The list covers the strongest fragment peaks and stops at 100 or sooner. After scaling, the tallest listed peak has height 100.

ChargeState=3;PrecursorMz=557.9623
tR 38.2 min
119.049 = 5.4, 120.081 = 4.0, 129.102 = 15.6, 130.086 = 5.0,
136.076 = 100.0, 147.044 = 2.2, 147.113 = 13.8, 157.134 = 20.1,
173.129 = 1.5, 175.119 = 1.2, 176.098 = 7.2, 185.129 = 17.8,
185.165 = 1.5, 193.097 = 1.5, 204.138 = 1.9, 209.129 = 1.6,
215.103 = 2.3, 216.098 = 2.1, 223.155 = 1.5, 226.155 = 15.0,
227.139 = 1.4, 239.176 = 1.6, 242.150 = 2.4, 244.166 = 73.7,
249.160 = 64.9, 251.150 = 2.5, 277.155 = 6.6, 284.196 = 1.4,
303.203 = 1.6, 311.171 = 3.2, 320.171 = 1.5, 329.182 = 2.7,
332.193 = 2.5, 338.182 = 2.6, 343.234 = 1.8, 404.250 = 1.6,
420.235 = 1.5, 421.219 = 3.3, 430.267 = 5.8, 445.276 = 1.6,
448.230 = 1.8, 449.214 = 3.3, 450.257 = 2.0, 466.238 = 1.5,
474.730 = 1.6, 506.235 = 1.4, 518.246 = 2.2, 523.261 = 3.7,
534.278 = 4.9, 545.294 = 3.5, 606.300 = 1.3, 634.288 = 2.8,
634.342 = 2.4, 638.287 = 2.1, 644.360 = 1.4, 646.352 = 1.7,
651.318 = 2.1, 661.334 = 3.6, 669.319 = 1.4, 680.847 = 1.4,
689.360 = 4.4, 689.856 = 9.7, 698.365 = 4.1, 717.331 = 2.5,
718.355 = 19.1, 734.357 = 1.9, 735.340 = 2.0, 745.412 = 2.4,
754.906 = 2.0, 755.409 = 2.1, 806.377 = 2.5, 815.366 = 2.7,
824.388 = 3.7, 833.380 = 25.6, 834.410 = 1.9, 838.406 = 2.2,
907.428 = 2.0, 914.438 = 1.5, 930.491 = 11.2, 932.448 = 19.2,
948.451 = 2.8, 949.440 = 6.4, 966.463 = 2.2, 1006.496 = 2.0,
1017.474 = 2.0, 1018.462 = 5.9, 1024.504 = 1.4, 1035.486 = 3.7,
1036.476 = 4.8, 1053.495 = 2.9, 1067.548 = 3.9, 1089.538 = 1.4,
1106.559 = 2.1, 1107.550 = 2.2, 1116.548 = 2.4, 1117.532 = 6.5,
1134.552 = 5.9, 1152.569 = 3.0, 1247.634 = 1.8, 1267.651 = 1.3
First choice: YIQSLHGQTVDSVPK
Est. probability: 99%
Modified residues: none
Formula: C74H118N20O24
Monoisotopic mass: 1670.8628 Da
Backbone bonds with an ion: 12 of 14
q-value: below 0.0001
Organism: Dicentrarchus labrax
Measured neutral mass: 1670.865 Da
Stretches of unproven order: S4-L5, G7-Q8
What each peak is: 136.076 -> Y immonium | 244.166 -> y2 | 249.160 -> a2 | 129.102 -> y1-H2O | 226.155 -> y2-H2O | 147.113 -> y1 | 930.491 -> y9 | 689.856 -> y13-NH3(2+) | 277.155 -> b2 | 430.267 -> y4 | 130.086 -> y1-NH3 | 534.278 -> y10(2+) | 689.360 -> y13-H2O(2+) | 698.365 -> y13(2+) | 1067.548 -> y10 | 545.294 -> y5 | 311.171 -> internal IQS-H2O | 329.182 -> internal IQS | 338.182 -> internal SLH | 251.150 -> internal LH | 745.412 -> y7 | 242.150 -> internal IQ | 634.342 -> y12(2+) | 215.103 -> internal VD | 216.098 -> internal QS | 755.409 -> y14(2+) isotope | 754.906 -> y14(2+) | 343.234 -> y3 | 320.171 -> internal SLH-H2O | 223.155 -> internal LH-CO | 466.238 -> internal QSLH | 227.139 -> y2-NH3 | 644.360 -> y6

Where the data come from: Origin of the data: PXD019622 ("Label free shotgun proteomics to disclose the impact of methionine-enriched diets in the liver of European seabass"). The sample was taken from Dicentrarchus labrax. The sample: material: liver; time: 85 days of feeding. The enzyme used for digestion was trypsin. Source instrument: Q Exactive.